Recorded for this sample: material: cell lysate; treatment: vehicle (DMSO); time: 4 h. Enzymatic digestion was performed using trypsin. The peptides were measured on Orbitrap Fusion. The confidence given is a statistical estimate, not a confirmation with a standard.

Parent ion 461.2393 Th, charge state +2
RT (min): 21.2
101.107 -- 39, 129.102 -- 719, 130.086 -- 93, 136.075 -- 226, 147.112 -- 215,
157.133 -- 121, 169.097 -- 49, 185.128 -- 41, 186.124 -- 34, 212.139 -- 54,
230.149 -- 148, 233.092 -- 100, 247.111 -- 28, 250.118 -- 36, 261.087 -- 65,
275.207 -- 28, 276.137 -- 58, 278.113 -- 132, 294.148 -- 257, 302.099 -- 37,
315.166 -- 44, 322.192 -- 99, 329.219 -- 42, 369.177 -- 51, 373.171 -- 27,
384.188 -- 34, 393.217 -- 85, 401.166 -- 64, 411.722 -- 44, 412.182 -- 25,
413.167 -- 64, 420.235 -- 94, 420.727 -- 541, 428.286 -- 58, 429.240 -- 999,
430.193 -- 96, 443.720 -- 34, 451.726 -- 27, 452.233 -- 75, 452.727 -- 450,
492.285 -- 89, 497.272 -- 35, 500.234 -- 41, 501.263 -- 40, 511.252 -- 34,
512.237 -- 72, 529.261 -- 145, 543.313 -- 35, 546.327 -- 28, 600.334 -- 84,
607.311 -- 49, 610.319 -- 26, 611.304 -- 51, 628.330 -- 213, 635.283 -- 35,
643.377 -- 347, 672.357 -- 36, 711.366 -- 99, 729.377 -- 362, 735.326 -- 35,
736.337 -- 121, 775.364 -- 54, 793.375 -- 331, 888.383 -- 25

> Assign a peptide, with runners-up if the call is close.
KGEDVVM[+15.9949]K
ID confidence: 0.99

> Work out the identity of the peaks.
101.11: a1, 129.10: y1-H2O, 130.09: y1-NH3, 147.11: y1, 169.10: b2-NH3, 186.12: b2, 230.15: y2-CH4SO, 276.14: y2-H2O, 294.15: y2, 302.10: internal-GED, 315.17: b3, 329.22: y3-CH4SO, 393.22: y3, 401.17: internal-GEDV, 412.18: b4-H2O, 413.17: b4-NH3, 428.29: y4-CH4SO, 429.24: p-CH4SO 2+, 430.19: b4, 452.23: p-H2O 2+, 452.73: p-NH3 2+, 492.29: y4, 501.26: a5, 511.25: b5-H2O, 512.24: b5-NH3, 529.26: b5, 543.31: y5-CH4SO, 600.33: a6, 607.31: y5, 610.32: b6-H2O, 611.30: b6-NH3, 628.33: b6, 672.36: y6-CH4SO, 711.37: b7-CH4SO, 729.38: y7-CH4SO, 775.36: b7, 793.38: y7

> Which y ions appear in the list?
y1, y2, y3, y4, y5 and y7.